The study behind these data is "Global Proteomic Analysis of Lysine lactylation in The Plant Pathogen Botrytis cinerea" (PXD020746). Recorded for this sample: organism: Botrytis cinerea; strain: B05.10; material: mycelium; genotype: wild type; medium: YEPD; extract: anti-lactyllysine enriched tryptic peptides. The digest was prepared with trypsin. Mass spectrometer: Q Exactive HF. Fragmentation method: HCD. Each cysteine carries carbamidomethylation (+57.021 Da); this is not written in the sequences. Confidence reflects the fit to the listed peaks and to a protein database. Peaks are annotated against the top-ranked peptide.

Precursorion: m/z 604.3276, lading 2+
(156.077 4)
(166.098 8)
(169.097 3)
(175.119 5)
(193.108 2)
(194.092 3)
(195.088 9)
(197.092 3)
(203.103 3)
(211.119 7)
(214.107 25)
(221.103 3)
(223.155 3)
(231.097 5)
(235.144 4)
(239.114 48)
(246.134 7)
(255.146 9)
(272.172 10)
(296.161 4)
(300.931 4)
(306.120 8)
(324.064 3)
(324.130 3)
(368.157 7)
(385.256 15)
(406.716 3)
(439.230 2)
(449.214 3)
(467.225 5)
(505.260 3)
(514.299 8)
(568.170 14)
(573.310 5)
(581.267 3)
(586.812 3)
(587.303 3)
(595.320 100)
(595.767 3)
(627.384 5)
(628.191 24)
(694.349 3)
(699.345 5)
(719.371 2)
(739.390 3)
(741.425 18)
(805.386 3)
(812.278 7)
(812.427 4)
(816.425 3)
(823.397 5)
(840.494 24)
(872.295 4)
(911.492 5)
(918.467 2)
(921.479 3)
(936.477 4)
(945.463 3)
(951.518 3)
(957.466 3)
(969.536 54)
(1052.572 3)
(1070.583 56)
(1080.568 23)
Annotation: y1 +R (175.119), y2 +P (272.172), y3 +L (385.256), y4 +E (514.299), y5 +I (627.384), y6 +N (741.425), y7 +V (840.494), y8 +E (969.536), y9 +T (1070.583), b2 +HT (239.114), b3 +E (368.157), b4 +V (467.225), b5 +N (581.267), b6 +I (694.349), b7 +E (823.397), b8 +L (936.477), y2-NH3 (255.146), y8-H2O (951.518), y9-H2O (1052.572), b2-H2O (221.103), b4-H2O (449.214), b7-H2O (805.386), b8-H2O (918.467), a2 (211.119), a4 (439.230), parent-H2O^2 (595.320), TE-CO internal (203.103), TE internal (231.097)
Potential peptides:
  HTEVNIELPR - confident, 99%
Calculated mass: 1206.6357 Da | Matched intensity: 66% | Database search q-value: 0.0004 | Measured neutral mass: 1206.641 Da